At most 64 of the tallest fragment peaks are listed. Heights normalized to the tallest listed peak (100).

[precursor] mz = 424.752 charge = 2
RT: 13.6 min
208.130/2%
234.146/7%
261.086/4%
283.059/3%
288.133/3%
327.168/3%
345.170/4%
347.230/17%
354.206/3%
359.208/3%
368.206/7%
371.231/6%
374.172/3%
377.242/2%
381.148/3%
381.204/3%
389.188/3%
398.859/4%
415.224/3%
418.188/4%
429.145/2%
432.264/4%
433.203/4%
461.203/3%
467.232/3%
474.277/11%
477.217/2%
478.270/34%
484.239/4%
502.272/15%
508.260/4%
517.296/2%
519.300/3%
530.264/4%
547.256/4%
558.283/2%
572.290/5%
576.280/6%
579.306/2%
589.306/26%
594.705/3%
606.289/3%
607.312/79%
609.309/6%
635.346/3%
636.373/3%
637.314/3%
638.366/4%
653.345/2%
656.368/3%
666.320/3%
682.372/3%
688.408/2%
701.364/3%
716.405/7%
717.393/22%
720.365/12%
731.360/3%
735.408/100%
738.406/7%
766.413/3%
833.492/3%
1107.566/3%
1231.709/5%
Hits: {"IKEMLSK": "high, 99%"}
Modified residues: none
Monoisotopic mass: 847.4837 Da
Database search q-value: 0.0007
Precursor neutral mass: 847.489 Da
Order not fixed by the main ion series: S6-K7
Assigned peaks: y2 = 234.146, y3 = 347.230, y4 = 478.270, y5 = 607.312, y6 = 735.408, y6^2 = 368.206, b3 = 371.231, b4 = 502.272, y5-18 = 589.306, y6-18 = 717.393, y6-18^2 = 359.208, b3-17 = 354.206, a4 = 474.277, int KEM = 389.188

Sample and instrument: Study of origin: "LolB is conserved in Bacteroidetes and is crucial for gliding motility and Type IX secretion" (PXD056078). The sample derives from Flavobacterium johnsoniae. Protease: trypsin. Instrument | timsTOF Pro.